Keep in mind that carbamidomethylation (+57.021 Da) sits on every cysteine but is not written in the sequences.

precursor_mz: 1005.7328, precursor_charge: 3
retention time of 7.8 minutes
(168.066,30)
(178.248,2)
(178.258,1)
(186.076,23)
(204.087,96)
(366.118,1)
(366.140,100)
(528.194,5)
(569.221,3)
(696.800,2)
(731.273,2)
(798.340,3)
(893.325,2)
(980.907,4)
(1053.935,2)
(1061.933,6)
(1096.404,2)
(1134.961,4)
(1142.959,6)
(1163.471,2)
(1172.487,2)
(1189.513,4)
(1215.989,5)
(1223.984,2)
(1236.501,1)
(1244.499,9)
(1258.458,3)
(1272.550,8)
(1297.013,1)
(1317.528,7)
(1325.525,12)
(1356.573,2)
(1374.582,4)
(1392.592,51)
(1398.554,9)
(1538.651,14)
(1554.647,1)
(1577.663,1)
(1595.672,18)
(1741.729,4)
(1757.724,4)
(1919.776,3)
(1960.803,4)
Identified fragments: -
Leading candidate: no confident match

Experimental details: The biological material was derived from Homo sapiens. Sample details: material: blood plasma IgG; clinical group: healthy control. enzyme=trypsin. The measurements used Orbitrap Fusion Lumos as the mass spectrometer and HCD for fragmentation.